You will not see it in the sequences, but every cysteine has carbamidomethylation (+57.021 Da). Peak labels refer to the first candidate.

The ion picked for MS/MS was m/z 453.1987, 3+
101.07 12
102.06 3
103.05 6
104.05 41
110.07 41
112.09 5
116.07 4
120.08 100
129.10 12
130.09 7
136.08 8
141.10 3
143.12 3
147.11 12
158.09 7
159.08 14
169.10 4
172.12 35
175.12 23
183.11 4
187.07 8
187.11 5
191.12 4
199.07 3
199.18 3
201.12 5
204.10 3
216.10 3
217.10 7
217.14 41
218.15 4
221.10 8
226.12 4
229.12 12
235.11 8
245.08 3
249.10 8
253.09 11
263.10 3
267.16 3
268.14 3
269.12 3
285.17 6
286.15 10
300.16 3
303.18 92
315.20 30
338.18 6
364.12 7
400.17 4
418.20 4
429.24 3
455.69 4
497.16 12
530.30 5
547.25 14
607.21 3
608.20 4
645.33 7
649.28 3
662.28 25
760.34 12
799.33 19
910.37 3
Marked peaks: {"y1": 175.12, "y2": 303.18, "y3": 418.20, "y4": 547.25, "y5": 662.28, "y6": 799.33, "y6++": 400.17, "y1-NH3": 158.09, "y2-H2O": 285.17, "y2-NH3": 286.15, "y7-NH3": 910.37, "y7-NH3++": 455.69, "a2": 217.14, "int. DA-CO": 159.08, "int. DA": 187.07, "int. LD-CO": 201.12, "int. LD": 229.12, "int. DE": 245.08, "int. HD": 253.09, "int. LDA": 300.16, "int. HDED": 497.16, "imm Q": 101.07, "imm E": 102.06, "imm M": 104.05, "imm H": 110.07, "imm R-NH3": 112.09}
Matches:
  MLDAQHDEDQR, confident, 99%
Mods: none; Calculated monoisotopic mass: 1356.5728 Da; Precursor error: +1.1 ppm; Share of listed intensity explained: 54%; Bond coverage: 6 of 10; Source protein: Coatomer subunit beta (betaCOP, P45437); Species: Drosophila melanogaster; Neutral mass: 1356.574 Da

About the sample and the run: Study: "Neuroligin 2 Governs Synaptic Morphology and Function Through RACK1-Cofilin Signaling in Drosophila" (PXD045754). The sample was taken from Drosophila melanogaster. The proteins underwent trypsin digestion. Precursors were fragmented using HCD; instrument: Q Exactive.